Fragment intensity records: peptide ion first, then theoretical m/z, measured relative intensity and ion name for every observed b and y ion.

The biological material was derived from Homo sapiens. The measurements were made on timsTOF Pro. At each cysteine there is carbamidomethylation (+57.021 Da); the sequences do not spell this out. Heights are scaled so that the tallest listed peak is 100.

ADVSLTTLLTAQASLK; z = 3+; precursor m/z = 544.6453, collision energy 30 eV
347.23 57 y3
373.17 53 b4
418.27 89 y4
486.26 68 b5
546.32 91 y5
617.36 76 y6
688.35 100 b7
718.41 54 y7
801.44 48 b8
831.49 93 y8
944.58 67 y9

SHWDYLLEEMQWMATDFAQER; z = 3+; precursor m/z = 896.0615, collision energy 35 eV
411.18 53 b3
469.22 100 y8++
503.26 80 y4
765.35 58 y6
802.35 41 b6
809.85 56 b12++
866.40 45 y7
886.37 72 y14++
937.44 75 y8
1068.48 88 y9
1173.52 49 b9

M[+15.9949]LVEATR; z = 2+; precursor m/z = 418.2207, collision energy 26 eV
276.17 18 y2
347.20 18 y3
360.20 26 b3
476.25 100 y4
575.31 58 y5
661.32 13 b6
688.40 17 y6

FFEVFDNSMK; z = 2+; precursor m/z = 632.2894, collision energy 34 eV
295.14 43 b2
365.19 26 y3
424.19 74 b3
479.23 76 y4
523.26 35 b4
594.26 76 y5
670.32 28 b5
741.32 100 y6
840.39 53 y7
969.43 50 y8
1116.50 33 y9